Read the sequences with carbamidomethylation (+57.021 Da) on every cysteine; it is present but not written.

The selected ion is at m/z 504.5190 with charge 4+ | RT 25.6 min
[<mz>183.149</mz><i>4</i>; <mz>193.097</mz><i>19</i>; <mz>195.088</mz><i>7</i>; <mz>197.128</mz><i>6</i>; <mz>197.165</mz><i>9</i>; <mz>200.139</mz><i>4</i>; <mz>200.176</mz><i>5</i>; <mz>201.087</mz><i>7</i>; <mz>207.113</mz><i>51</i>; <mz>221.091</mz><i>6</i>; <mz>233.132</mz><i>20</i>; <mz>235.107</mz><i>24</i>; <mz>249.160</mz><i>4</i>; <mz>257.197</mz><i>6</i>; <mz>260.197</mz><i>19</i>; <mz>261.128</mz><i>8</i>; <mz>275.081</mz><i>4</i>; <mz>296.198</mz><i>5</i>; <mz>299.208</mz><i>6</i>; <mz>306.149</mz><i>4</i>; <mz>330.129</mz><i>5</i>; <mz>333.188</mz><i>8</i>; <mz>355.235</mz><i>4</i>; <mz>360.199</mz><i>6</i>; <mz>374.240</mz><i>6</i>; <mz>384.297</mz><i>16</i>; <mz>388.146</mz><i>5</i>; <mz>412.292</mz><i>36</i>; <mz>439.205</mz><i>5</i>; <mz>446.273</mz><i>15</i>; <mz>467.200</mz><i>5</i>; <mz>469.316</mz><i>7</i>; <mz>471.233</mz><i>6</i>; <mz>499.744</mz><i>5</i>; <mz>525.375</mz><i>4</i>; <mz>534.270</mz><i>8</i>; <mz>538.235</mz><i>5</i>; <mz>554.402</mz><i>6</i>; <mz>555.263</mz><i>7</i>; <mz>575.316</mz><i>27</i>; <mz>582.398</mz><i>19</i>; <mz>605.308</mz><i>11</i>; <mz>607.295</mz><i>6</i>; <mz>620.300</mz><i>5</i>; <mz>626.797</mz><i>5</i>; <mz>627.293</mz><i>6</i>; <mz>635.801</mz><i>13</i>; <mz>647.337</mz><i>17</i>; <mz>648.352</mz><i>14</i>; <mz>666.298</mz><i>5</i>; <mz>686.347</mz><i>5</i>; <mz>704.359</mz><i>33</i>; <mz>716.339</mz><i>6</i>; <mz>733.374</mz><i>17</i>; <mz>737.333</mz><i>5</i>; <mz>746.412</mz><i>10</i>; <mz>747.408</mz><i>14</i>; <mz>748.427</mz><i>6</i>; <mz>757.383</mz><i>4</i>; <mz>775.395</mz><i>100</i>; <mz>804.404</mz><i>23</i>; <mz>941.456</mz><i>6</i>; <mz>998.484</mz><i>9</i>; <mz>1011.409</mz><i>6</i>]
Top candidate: KVAIIGYGSQGHAQACNLK
Conf.: 99%
Formula: C87H143N27O26S
Theoretical neutral mass: 2014.0418 Da
Mass error: +2.5 ppm
Backbone bonds with an ion: 13 of 18
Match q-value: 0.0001
Precursor neutral mass: 2014.047 Da
Annotated peaks: 260.197 is y2+, 374.240 is y3+, 534.270 is y4+, 605.308 is y5+, 804.404 is y7+, 941.456 is y8+, 471.233 is y8++, 998.484 is y9+, 499.744 is y9++, 607.295 is y11++, 635.801 is y12++, 299.208 is b3+, 412.292 is b4+, 525.375 is b5+, 582.398 is b6+, 716.339 is y6-NH3+, 555.263 is y10-NH3++, 626.797 is y12-H2O++, 627.293 is y12-NH3++, 737.333 is y14-NH3++, 200.176 is a2+, 384.297 is a4+, 554.402 is a6+, 355.235 is int AIIG

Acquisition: For digestion, trypsin was used. Run on Q Exactive, fragmented with HCD.